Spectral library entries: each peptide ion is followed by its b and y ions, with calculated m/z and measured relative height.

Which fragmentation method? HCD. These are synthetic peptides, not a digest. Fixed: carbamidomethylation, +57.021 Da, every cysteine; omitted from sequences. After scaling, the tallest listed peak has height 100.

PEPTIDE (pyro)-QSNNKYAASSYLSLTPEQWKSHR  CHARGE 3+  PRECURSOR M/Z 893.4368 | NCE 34
productMz = 175.119 | relInt = 31 | ann = y1 / productMz = 312.178 | relInt = 6 | ann = y2 / productMz = 399.210 | relInt = 16 | ann = y3 / productMz = 427.157 | relInt = 9 | ann = b4 / productMz = 430.698 | relInt = 5 | ann = b8++ / productMz = 485.746 | relInt = 4 | ann = y7++ / productMz = 527.305 | relInt = 13 | ann = y4 / productMz = 534.273 | relInt = 26 | ann = y8++ /
productMz = 555.252 | relInt = 6 | ann = b5 / productMz = 584.797 | relInt = 4 | ann = y9++ / productMz = 713.384 | relInt = 14 | ann = y5 / productMz = 718.315 | relInt = 12 | ann = b6 / productMz = 789.353 | relInt = 13 | ann = b7 / productMz = 841.443 | relInt = 15 | ann = y6 / productMz = 860.390 | relInt = 5 | ann = b8 / productMz = 947.422 | relInt = 3 | ann = b9 /
productMz = 970.485 | relInt = 9 | ann = y7 / productMz = 1034.454 | relInt = 8 | ann = b10 / productMz = 1067.538 | relInt = 100 | ann = y8 / productMz = 1168.586 | relInt = 25 | ann = y9 / productMz = 1197.517 | relInt = 5 | ann = b11 / productMz = 1281.670 | relInt = 11 | ann = y10 / productMz = 1368.702 | relInt = 19 | ann = y11 / productMz = 1481.786 | relInt = 5 | ann = y12

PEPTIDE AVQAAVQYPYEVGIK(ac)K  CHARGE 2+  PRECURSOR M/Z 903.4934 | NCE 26
productMz = 147.113 | relInt = 3 | ann = y1 / productMz = 171.113 | relInt = 13 | ann = b2 / productMz = 299.171 | relInt = 54 | ann = b3 / productMz = 317.218 | relInt = 23 | ann = y2 / productMz = 370.208 | relInt = 57 | ann = b4 / productMz = 430.302 | relInt = 4 | ann = y3 / productMz = 441.246 | relInt = 81 | ann = b5 / productMz = 487.324 | relInt = 37 | ann = y4 /
productMz = 540.314 | relInt = 42 | ann = b6 / productMz = 586.392 | relInt = 18 | ann = y5 / productMz = 668.373 | relInt = 14 | ann = b7 / productMz = 818.441 | relInt = 3 | ann = y14++ / productMz = 830.441 | relInt = 2 | ann = b15++ / productMz = 831.436 | relInt = 21 | ann = b8 / productMz = 878.498 | relInt = 4 | ann = y7 / productMz = 975.551 | relInt = 100 | ann = y8 /
productMz = 1138.614 | relInt = 67 | ann = y9 / productMz = 1266.673 | relInt = 44 | ann = y10 / productMz = 1365.741 | relInt = 37 | ann = y11 / productMz = 1436.778 | relInt = 20 | ann = y12 / productMz = 1507.816 | relInt = 12 | ann = y13

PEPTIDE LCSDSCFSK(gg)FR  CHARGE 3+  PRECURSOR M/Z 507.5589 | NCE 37
productMz = 175.119 | relInt = 25 | ann = y1 / productMz = 274.122 | relInt = 19 | ann = b2 / productMz = 322.187 | relInt = 33 | ann = y2 / productMz = 361.154 | relInt = 3 | ann = b3 / productMz = 476.181 | relInt = 8 | ann = b4 / productMz = 563.213 | relInt = 4 | ann = b5 / productMz = 564.325 | relInt = 31 | ann = y3 / productMz = 651.357 | relInt = 100 | ann = y4 /
productMz = 723.244 | relInt = 2 | ann = b6 / productMz = 798.426 | relInt = 59 | ann = y5 / productMz = 958.456 | relInt = 14 | ann = y6 / productMz = 1045.488 | relInt = 13 | ann = y7 / productMz = 1160.515 | relInt = 9 | ann = y8 / productMz = 1247.547 | relInt = 2 | ann = y9

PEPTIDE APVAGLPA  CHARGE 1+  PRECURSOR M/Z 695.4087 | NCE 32
productMz = 169.097 | relInt = 15 | ann = b2 / productMz = 187.108 | relInt = 73 | ann = y2 / productMz = 268.166 | relInt = 55 | ann = b3 / productMz = 300.192 | relInt = 8 | ann = y3 / productMz = 339.203 | relInt = 26 | ann = b4 / productMz = 396.224 | relInt = 73 | ann = b5 / productMz = 509.308 | relInt = 100 | ann = b6 / productMz = 606.361 | relInt = 4 | ann = b7

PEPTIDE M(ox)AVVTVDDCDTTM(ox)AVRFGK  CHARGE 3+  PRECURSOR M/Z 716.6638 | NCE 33
productMz = 147.113 | relInt = 12 | ann = y1 / productMz = 204.134 | relInt = 4 | ann = y2 / productMz = 219.080 | relInt = 84 | ann = b2 / productMz = 318.148 | relInt = 100 | ann = b3 / productMz = 351.203 | relInt = 11 | ann = y3 / productMz = 417.217 | relInt = 4 | ann = b4 / productMz = 463.250 | relInt = 3 | ann = y8++ / productMz = 507.304 | relInt = 36 | ann = y4 /
productMz = 513.774 | relInt = 5 | ann = y9++ / productMz = 606.372 | relInt = 11 | ann = y5 / productMz = 651.302 | relInt = 19 | ann = y11++ / productMz = 677.409 | relInt = 16 | ann = y6 / productMz = 708.816 | relInt = 19 | ann = y12++ / productMz = 766.329 | relInt = 22 | ann = y13++ / productMz = 815.864 | relInt = 20 | ann = y14++ / productMz = 824.445 | relInt = 11 | ann = y7 /
productMz = 866.387 | relInt = 47 | ann = y15++ / productMz = 915.922 | relInt = 36 | ann = y16++ / productMz = 925.492 | relInt = 15 | ann = y8 / productMz = 965.456 | relInt = 14 | ann = y17++ / productMz = 1000.974 | relInt = 3 | ann = y18++ / productMz = 1026.540 | relInt = 12 | ann = y9 / productMz = 1141.567 | relInt = 11 | ann = y10 / productMz = 1301.598 | relInt = 9 | ann = y11 /
productMz = 1416.625 | relInt = 3 | ann = y12 / productMz = 1531.652 | relInt = 7 | ann = y13

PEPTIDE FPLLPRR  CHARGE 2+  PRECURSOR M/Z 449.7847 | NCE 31
productMz = 175.119 | relInt = 26 | ann = y1 / productMz = 245.128 | relInt = 14 | ann = b2 / productMz = 271.182 | relInt = 4 | ann = y4++ / productMz = 327.724 | relInt = 5 | ann = y5++ / productMz = 358.213 | relInt = 11 | ann = b3 / productMz = 376.250 | relInt = 100 | ann = y6++ / productMz = 428.273 | relInt = 27 | ann = y3 / productMz = 471.297 | relInt = 4 | ann = b4 /
productMz = 541.357 | relInt = 10 | ann = y4 / productMz = 654.441 | relInt = 16 | ann = y5 / productMz = 724.450 | relInt = 5 | ann = b6 / productMz = 751.494 | relInt = 7 | ann = y6

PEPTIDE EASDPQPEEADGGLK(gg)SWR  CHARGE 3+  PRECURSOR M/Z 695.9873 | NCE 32
productMz = 175.119 | relInt = 17 | ann = y1 / productMz = 201.087 | relInt = 22 | ann = b2 / productMz = 345.688 | relInt = 6 | ann = y4++ / productMz = 361.198 | relInt = 7 | ann = y2 / productMz = 402.230 | relInt = 9 | ann = y5++ / productMz = 403.146 | relInt = 11 | ann = b4 / productMz = 448.230 | relInt = 42 | ann = y3 / productMz = 552.283 | relInt = 5 | ann = y9++ /
productMz = 616.805 | relInt = 5 | ann = y10++ / productMz = 628.257 | relInt = 11 | ann = b6 / productMz = 690.368 | relInt = 44 | ann = y4 / productMz = 729.852 | relInt = 100 | ann = y12++ / productMz = 803.452 | relInt = 13 | ann = y5 / productMz = 842.408 | relInt = 18 | ann = y14++ / productMz = 860.474 | relInt = 23 | ann = y6 / productMz = 917.495 | relInt = 62 | ann = y7 /
productMz = 1032.522 | relInt = 55 | ann = y8 / productMz = 1103.559 | relInt = 41 | ann = y9 / productMz = 1232.602 | relInt = 29 | ann = y10 / productMz = 1361.644 | relInt = 10 | ann = y11 / productMz = 1458.697 | relInt = 60 | ann = y12

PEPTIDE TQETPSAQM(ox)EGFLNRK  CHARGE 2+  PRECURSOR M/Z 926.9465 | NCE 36
productMz = 230.114 | relInt = 100 | ann = b2 / productMz = 359.156 | relInt = 45 | ann = b3 / productMz = 417.257 | relInt = 13 | ann = y3 / productMz = 460.204 | relInt = 12 | ann = b4 / productMz = 530.341 | relInt = 7 | ann = y4 / productMz = 677.409 | relInt = 5 | ann = y5 / productMz = 697.348 | relInt = 21 | ann = y12++ / productMz = 734.431 | relInt = 31 | ann = y6 /
productMz = 863.473 | relInt = 24 | ann = y7 / productMz = 1010.509 | relInt = 15 | ann = y8 / productMz = 1138.567 | relInt = 5 | ann = y9 / productMz = 1393.689 | relInt = 16 | ann = y12

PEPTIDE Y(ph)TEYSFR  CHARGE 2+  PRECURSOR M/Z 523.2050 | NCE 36
productMz = 175.119 | relInt = 40 | ann = y1 / productMz = 322.187 | relInt = 20 | ann = y2 / productMz = 345.085 | relInt = 16 | ann = b2 / productMz = 409.219 | relInt = 67 | ann = y3 / productMz = 474.127 | relInt = 4 | ann = b3 / productMz = 572.283 | relInt = 100 | ann = y4 / productMz = 701.325 | relInt = 100 | ann = y5 / productMz = 802.373 | relInt = 33 | ann = y6

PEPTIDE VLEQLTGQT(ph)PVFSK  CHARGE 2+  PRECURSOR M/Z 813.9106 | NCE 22
productMz = 147.113 | relInt = 12 | ann = y1 / productMz = 213.160 | relInt = 15 | ann = b2 / productMz = 234.145 | relInt = 33 | ann = y2 / productMz = 342.202 | relInt = 15 | ann = b3 / productMz = 381.213 | relInt = 38 | ann = y3 / productMz = 470.261 | relInt = 25 | ann = b4 / productMz = 577.334 | relInt = 42 | ann = y5 / productMz = 583.345 | relInt = 43 | ann = b5 /
productMz = 643.313 | relInt = 22 | ann = y11++ / productMz = 684.393 | relInt = 28 | ann = b6 / productMz = 707.834 | relInt = 36 | ann = y12++ / productMz = 741.414 | relInt = 7 | ann = b7 / productMz = 758.348 | relInt = 18 | ann = y6 / productMz = 764.376 | relInt = 34 | ann = y13++ / productMz = 869.473 | relInt = 15 | ann = b8 / productMz = 886.407 | relInt = 8 | ann = y7 /
productMz = 943.428 | relInt = 76 | ann = y8 / productMz = 1044.476 | relInt = 100 | ann = y9 / productMz = 1147.539 | relInt = 15 | ann = b10 / productMz = 1157.560 | relInt = 36 | ann = y10 / productMz = 1246.608 | relInt = 20 | ann = b11 / productMz = 1285.619 | relInt = 8 | ann = y11 / productMz = 1393.676 | relInt = 14 | ann = b12 / productMz = 1414.661 | relInt = 11 | ann = y12

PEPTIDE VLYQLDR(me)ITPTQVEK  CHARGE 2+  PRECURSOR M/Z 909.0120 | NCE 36
productMz = 147.113 | relInt = 37 | ann = y1 / productMz = 213.160 | relInt = 37 | ann = b2 / productMz = 276.155 | relInt = 34 | ann = y2 / productMz = 375.224 | relInt = 29 | ann = y3 / productMz = 376.223 | relInt = 8 | ann = b3 / productMz = 503.282 | relInt = 4 | ann = y4 / productMz = 504.282 | relInt = 3 | ann = b4 / productMz = 558.824 | relInt = 11 | ann = b9++ /
productMz = 604.330 | relInt = 3 | ann = y5 / productMz = 617.366 | relInt = 3 | ann = b5 / productMz = 701.383 | relInt = 34 | ann = y6 / productMz = 802.430 | relInt = 8 | ann = y7 / productMz = 802.936 | relInt = 12 | ann = y13++ / productMz = 859.478 | relInt = 3 | ann = y14++ / productMz = 902.509 | relInt = 19 | ann = b7 / productMz = 915.515 | relInt = 3 | ann = y8 /
productMz = 1015.594 | relInt = 19 | ann = b8 / productMz = 1085.631 | relInt = 8 | ann = y9 / productMz = 1116.641 | relInt = 100 | ann = b9 / productMz = 1200.658 | relInt = 4 | ann = y10 / productMz = 1313.742 | relInt = 8 | ann = y11 / productMz = 1314.742 | relInt = 31 | ann = b11 / productMz = 1441.801 | relInt = 4 | ann = y12 / productMz = 1442.800 | relInt = 38 | ann = b12 /
productMz = 1541.869 | relInt = 11 | ann = b13 / productMz = 1604.864 | relInt = 9 | ann = y13 / productMz = 1670.911 | relInt = 10 | ann = b14

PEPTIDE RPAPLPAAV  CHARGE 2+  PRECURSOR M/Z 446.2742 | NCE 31
productMz = 118.086 | relInt = 19 | ann = y1 / productMz = 189.123 | relInt = 20 | ann = y2 / productMz = 211.629 | relInt = 3 | ann = b4++ / productMz = 254.161 | relInt = 3 | ann = b2 / productMz = 260.160 | relInt = 1 | ann = y3 / productMz = 268.171 | relInt = 3 | ann = b5++ / productMz = 316.698 | relInt = 17 | ann = b6++ / productMz = 325.198 | relInt = 6 | ann = b3 /
productMz = 352.216 | relInt = 4 | ann = b7++ / productMz = 357.213 | relInt = 9 | ann = y4 / productMz = 422.251 | relInt = 2 | ann = b4 / productMz = 535.335 | relInt = 100 | ann = b5 / productMz = 632.388 | relInt = 1 | ann = b6 / productMz = 703.425 | relInt = 59 | ann = b7 / productMz = 774.462 | relInt = 25 | ann = b8